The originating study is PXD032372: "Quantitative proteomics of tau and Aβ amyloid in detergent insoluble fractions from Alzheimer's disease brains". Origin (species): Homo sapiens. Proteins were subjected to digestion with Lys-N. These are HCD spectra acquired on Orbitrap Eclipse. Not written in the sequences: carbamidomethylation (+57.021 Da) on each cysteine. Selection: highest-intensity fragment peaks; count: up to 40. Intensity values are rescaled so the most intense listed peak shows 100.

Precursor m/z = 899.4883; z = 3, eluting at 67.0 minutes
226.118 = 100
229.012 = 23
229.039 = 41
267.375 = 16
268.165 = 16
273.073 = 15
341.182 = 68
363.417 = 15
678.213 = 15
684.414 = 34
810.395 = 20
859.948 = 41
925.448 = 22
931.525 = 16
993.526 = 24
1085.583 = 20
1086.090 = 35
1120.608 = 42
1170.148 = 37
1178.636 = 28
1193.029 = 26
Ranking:
#1 KRATVQPPPQAAGSSNQPGLLASVPQP (weak, 60%)
Annotated peaks:
226.12 → y2-H2O
341.18 → y3
859.95 → b17++
1086.09 → b22++ isotope
684.41 → b6
1178.64 → b24++
993.53 → b20++
1085.58 → b22++
268.17 → PGL internal